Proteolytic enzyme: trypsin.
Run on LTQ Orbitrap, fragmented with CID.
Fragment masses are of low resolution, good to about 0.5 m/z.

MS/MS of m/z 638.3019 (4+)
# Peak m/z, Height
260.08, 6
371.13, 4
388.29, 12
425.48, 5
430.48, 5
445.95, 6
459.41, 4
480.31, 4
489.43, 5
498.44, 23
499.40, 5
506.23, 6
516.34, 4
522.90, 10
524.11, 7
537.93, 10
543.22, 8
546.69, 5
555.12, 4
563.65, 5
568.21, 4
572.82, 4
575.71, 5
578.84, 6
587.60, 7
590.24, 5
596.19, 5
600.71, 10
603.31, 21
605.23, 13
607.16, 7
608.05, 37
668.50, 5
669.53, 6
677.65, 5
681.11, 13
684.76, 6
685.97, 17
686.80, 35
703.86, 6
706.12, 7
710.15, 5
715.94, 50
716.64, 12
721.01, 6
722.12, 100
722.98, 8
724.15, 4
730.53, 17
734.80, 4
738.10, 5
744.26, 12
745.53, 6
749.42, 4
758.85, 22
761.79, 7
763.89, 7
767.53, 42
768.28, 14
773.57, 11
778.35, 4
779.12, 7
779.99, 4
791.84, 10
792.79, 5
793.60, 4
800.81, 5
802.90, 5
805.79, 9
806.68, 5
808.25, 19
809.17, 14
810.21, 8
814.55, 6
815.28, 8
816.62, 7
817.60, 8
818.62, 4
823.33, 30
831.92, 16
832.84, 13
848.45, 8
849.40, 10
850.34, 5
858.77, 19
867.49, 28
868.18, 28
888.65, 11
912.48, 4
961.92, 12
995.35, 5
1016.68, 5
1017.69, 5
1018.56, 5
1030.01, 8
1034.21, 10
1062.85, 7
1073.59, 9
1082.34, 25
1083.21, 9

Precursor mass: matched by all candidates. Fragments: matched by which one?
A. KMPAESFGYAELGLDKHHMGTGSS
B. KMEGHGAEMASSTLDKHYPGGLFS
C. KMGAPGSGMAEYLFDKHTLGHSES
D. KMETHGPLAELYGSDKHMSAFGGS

C (KMGAPGSGMAEYLFDKHTLGHSES).

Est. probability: 99%
Assigned peaks: 722.12: y20(3+); 715.94: y20-H2O(3+); 767.53: y13(2+); 608.05: b17(3+); 867.49: y8; 1082.34: y20(2+); 498.44: y9(2+) or y5-H2O; 808.25: y23(3+); 685.97: y12(2+); 730.53: y7; 831.92: y14(2+); 961.92: y17(2+) or b18(2+); 388.29: b4; 888.65: b10; 849.40: y8-H2O; 817.60: b9; 850.34: y8-H2O M+1; 818.62: b9 M+1; 459.41: y4; 516.34: y5